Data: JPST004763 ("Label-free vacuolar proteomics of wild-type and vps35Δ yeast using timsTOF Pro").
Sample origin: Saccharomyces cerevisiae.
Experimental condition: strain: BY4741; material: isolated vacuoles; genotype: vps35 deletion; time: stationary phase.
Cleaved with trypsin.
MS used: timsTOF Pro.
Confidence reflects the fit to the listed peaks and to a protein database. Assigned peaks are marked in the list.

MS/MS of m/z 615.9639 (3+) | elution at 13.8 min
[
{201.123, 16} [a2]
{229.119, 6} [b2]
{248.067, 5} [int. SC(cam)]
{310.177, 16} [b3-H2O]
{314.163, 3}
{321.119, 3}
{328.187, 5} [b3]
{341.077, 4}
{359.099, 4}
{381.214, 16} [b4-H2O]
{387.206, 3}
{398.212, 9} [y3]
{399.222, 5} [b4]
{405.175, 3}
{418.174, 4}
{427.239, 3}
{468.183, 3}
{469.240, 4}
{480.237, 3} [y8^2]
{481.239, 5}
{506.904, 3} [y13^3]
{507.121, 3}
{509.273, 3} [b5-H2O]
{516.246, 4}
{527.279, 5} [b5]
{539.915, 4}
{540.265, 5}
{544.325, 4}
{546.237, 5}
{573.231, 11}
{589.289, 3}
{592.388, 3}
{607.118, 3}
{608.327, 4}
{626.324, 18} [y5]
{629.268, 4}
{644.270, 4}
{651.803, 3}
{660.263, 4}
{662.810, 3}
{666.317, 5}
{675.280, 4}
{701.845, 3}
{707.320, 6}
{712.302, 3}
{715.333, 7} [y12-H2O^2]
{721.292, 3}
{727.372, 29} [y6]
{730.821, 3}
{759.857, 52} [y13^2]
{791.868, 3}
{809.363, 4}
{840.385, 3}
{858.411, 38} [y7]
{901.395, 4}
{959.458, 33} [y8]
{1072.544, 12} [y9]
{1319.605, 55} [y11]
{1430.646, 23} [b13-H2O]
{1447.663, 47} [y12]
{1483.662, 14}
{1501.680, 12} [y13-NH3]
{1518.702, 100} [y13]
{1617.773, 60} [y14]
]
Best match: EVVAQSC(cam)ITMTDLNHK, probability 99%
Elemental formula: C76H128N22O27S2
Calculated monoisotopic mass: 1844.8761 Da
Precursor mass error: -3.4 ppm
Bonds covered: 10 of 15
Source protein: Protein EFR3 (EFR3, Q03653)
Position in protein: 356-371
Protein's organism: Saccharomyces cerevisiae
Observed mass: 1844.870 Da
Residues the ladder does not order: E1-V2, S6-C7, D12-L13, N14-K16